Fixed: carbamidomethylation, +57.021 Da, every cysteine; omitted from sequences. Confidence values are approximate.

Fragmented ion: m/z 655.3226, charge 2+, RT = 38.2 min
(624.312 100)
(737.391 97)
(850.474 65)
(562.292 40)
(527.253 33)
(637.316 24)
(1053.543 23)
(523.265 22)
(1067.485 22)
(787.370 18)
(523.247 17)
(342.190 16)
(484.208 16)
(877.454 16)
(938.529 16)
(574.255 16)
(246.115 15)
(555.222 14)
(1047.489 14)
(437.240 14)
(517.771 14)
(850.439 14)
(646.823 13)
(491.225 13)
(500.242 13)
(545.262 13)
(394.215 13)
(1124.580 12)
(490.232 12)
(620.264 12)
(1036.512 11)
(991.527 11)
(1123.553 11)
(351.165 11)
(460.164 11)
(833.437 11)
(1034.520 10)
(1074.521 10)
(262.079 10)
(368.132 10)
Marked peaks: 523.265 is y4 | 624.312 is y5 | 737.391 is y6 | 850.474 is y7 | 1123.553 is y10 | 562.292 is y10^2+ | 460.164 is b5 | 787.370 is b8 | 833.437 is y7-NH3 | 1034.520 is y9-H2O | 517.771 is y9-H2O^2+
Assignment: GEAN[Deamidated]SIITSFNR (0.70)
Neutral mass: 1308.631 Da

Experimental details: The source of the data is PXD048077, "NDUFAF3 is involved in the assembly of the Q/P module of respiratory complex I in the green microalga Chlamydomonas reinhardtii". Sample: Chlamydomonas reinhardtii. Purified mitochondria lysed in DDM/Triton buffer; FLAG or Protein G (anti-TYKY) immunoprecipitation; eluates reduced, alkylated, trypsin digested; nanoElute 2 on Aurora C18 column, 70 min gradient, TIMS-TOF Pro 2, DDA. Protease for the digest: trypsin. Acquisition was done on Q Exactive.